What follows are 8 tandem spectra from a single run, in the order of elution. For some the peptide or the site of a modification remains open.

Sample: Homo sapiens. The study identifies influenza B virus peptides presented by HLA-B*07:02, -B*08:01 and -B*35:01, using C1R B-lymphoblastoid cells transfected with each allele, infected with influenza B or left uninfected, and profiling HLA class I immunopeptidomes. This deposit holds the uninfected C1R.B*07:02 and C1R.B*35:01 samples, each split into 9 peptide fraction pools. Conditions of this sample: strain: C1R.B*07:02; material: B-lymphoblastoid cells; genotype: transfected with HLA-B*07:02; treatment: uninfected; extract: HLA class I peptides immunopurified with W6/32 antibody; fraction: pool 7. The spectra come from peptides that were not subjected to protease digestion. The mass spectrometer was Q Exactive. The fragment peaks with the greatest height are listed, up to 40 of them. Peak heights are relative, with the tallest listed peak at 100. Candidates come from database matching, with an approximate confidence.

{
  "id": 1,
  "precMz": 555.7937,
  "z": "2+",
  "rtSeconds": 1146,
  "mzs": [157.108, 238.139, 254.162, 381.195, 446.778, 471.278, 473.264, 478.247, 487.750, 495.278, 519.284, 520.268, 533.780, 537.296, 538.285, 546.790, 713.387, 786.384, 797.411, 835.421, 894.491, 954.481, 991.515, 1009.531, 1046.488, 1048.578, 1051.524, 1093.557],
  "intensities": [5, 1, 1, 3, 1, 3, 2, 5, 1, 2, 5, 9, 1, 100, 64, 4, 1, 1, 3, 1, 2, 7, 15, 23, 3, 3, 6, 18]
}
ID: RPAPHFERT
Assignment confidence: highly likely, 90%
Bonds covered: 5 of 8
Order taken from the database: P4-E7
Peaks accounted for:
254.16  b2
487.75  b8-NH3(2+)
546.79  p-H2O(2+)
786.38  y6
835.42  b7
954.48  y8
991.52  b8

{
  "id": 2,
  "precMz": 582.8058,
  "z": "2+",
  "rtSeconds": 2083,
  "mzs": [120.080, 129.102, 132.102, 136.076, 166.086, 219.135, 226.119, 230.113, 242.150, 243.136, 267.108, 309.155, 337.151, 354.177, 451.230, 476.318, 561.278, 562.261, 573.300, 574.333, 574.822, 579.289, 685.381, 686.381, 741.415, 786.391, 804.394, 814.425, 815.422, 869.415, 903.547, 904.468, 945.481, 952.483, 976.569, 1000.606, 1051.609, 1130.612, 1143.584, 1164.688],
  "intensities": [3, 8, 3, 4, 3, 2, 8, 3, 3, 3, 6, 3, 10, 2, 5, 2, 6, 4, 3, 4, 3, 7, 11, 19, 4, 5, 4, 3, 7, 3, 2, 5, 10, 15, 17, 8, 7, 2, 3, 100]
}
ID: QPQPQPQTQL
Assignment confidence: almost certain, 98%
Bonds covered: 6 of 9
Order taken from the database: Q1-P2, P6-Q7, T8-Q9
Peaks accounted for:
132.10  y1
226.12  b2
242.15  y2-H2O
243.14  y2-NH3
337.15  b3-NH3
354.18  b3
451.23  b4
561.28  b5-H2O
562.26  b5-NH3
579.29  b5
786.39  b7-H2O
804.39  b7

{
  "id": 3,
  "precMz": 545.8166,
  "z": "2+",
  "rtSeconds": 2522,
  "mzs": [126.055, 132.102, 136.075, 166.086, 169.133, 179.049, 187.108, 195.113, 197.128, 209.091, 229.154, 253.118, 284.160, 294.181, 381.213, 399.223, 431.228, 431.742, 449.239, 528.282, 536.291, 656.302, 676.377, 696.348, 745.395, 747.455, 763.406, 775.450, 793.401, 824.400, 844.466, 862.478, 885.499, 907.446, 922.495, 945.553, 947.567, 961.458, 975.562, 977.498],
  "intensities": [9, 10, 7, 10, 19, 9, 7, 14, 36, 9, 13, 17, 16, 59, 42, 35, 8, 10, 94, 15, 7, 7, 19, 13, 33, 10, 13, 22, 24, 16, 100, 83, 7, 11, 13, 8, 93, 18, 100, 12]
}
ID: VPREPPVSLP
Assignment confidence: highly likely, 85%
Bonds covered: 5 of 9
Order taken from the database: V1-P2, R3-P6
Peaks accounted for:
169.13  a2
197.13  b2
229.15  y2
284.16  internal-PVS
294.18  internal-PPV
381.21  internal-PPVS
431.74  b8(2+)
676.38  b6
747.46  a7
775.45  b7
844.47  b8-H2O
862.48  b8
947.57  a9
975.56  b9

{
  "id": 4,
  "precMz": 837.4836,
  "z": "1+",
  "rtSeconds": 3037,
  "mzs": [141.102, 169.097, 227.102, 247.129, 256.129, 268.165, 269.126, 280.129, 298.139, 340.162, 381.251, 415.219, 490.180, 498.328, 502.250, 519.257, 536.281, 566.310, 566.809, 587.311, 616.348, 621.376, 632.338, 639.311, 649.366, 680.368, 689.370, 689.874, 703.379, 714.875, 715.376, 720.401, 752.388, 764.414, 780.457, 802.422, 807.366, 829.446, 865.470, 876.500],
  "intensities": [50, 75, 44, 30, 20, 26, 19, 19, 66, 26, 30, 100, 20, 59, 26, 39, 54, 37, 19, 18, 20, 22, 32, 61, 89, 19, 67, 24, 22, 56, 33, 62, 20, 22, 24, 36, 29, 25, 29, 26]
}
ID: APGNPVLAV
Assignment confidence: highly likely, 95%
Bonds covered: 5 of 8
Order taken from the database: A1-P2, G3-N4, P5-V6
Peaks accounted for:
141.10  a2
169.10  b2
269.13  internal-PGN
340.16  b4
381.25  internal-PVLA
498.33  y5
519.26  b6-NH3
536.28  b6
632.34  b7-NH3
649.37  b7
703.38  b8-NH3
720.40  b8

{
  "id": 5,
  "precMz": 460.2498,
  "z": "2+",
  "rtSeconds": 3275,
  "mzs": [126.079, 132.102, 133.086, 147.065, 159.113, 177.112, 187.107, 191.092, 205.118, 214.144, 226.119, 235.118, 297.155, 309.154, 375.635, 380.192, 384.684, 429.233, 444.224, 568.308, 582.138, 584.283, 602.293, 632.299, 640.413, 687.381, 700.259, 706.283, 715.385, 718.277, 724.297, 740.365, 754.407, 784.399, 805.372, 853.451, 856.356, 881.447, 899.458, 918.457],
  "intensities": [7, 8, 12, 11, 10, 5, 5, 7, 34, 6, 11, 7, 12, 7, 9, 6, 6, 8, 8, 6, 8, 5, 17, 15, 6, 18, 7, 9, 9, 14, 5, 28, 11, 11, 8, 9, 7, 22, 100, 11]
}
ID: FPQATGLSV
Assignment confidence: highly likely, 85%
Bonds covered: 3 of 8
Order taken from the database: F1-A4, T5-G6, S8-V9
Peaks accounted for:
187.11  y2-H2O
205.12  y2
444.22  b4
584.28  b6-H2O
602.29  b6
687.38  a7
715.39  b7
754.41  y8-H2O
784.40  b8-H2O

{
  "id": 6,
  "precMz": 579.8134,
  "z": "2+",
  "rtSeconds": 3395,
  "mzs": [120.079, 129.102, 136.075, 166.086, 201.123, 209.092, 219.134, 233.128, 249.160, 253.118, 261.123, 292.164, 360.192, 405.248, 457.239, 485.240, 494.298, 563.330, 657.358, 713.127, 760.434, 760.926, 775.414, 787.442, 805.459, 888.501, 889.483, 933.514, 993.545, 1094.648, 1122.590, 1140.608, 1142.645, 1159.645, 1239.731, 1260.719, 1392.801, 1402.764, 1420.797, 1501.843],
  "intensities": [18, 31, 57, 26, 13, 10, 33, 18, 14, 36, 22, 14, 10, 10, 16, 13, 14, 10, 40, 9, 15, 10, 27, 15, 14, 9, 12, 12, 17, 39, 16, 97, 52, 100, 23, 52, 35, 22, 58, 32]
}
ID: QPYLYKISF
Assignment confidence: highly likely, 95%
Bonds covered: 5 of 8
Order taken from the database: Q1-P2, Y3-L4, K6-I7
Peaks accounted for:
120.08  imm F
136.08  imm Y
166.09  y1
209.09  b2-NH3
253.12  y2
405.25  internal-LYK
485.24  b4-NH3
494.30  y4
657.36  y5
775.41  b6-H2O
888.50  b7-H2O
889.48  b7-NH3
933.51  y7
993.55  b8

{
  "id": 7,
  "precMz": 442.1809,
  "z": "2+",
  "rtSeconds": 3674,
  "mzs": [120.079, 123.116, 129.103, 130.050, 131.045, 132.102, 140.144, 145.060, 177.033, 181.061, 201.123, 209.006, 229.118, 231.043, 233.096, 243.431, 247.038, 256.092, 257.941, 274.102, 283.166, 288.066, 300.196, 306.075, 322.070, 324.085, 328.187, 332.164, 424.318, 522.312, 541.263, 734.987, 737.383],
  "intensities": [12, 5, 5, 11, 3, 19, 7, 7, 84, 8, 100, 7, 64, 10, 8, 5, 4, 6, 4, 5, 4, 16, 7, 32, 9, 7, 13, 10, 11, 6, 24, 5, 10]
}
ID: no peptide assigned

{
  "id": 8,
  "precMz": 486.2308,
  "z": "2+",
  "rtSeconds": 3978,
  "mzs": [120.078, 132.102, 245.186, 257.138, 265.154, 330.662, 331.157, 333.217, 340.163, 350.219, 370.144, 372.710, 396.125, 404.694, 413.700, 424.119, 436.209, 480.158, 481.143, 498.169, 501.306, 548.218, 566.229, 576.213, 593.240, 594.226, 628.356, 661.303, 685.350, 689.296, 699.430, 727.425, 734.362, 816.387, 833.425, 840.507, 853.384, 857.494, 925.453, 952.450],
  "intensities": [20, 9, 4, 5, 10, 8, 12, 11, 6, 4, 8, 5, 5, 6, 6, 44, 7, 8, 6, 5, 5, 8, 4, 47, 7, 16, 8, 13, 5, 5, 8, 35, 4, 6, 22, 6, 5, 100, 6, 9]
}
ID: unassigned